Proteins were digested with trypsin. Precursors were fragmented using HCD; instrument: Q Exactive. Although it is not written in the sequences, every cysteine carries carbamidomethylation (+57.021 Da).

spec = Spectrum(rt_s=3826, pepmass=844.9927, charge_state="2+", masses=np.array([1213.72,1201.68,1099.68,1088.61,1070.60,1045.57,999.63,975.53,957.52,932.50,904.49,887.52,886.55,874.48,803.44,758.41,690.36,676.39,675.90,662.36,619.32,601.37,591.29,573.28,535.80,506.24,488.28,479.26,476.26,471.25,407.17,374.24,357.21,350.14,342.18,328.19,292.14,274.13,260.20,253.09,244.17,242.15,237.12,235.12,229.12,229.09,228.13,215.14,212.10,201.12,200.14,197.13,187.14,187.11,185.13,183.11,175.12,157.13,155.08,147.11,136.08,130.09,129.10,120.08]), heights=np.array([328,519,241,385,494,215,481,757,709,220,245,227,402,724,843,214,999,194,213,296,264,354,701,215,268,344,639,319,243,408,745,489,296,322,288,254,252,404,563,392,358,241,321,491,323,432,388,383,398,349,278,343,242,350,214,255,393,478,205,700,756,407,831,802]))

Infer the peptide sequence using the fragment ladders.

Converting the precursor at m/z 844.9927 (2+) to neutral mass gives 1687.971 Da.

y series (read from the C-terminus; start 19.018, water plus a proton):
y1 147.11: +128.09 = K
y2 260.20: +113.09 = L/I
y3 374.24: +114.04 = N
y4 488.28: +114.04 = N
y5 601.37: +113.09 = L/I
y ion 886.55: +285.18 = a gap of unknown composition
y ion 999.63: +113.08 = L/I
y ion 1213.72: +214.09 = maybe D + V; order not shown
From the last y ion to the intact peptide (MH+): 475.26 = a gap of unknown composition

b ions in order from the N-terminus, measured from a proton (1.007):
b2 185.13: +184.12 = maybe A + L/I; order not shown
b3 242.15: +57.02 = G
b5 476.26: +234.11 = maybe A + Y, or F + S, or H + P; order not shown
b6 591.29: +115.03 = D
b7 690.36: +99.07 = V
b8 803.44: +113.08 = L/I
b9 874.48: +71.04 = A
b10 975.53: +101.05 = T
b11 1088.61: +113.08 = L/I
b12 1201.68: +113.07 = L/I

Sequence with mass gaps: [184.12]G[234.11]DVLATLLNNLK. Mass does not tell L from I, so L stands for either.

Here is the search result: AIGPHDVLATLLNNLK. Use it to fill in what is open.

The gap of 184.12 is AI, calculated 184.121.
The gap of 234.11 is PH, calculated 234.112.
Its calculated mass is 1687.962 Da, and the precursor gives 1687.971.

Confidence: 0.99
Fragment assignments: y1 (147.11); y2 (260.20); y3 (374.24); y4 (488.28); y5 (601.37); y8 (886.55); y9 (999.63); y11 (1213.72); y12^2+ (675.90); b2 (185.13); b3 (242.15); b5 (476.26); b6 (591.29); b7 (690.36); b8 (803.44); b9 (874.48); b10 (975.53); b11 (1088.61); b12 (1201.68); y1-18 (129.10); y1-17 (130.09); y3-17 (357.21); y4-17 (471.25); b6-18 (573.28); b10-18 (957.52); b10-18^2+ (479.26); b11-18 (1070.60); b11-18^2+ (535.80); a2 (157.13); a7 (662.36); internal GP (155.08); internal TL-28 (187.14); internal TL-18 (197.13); internal LN-28 (200.14); internal TL (215.14); internal LN (228.13); internal NN (229.09); internal PH (235.12); internal HD (253.09); internal GPH (292.14); internal DVL (328.19); internal LNN (342.18); internal GPHD (407.17)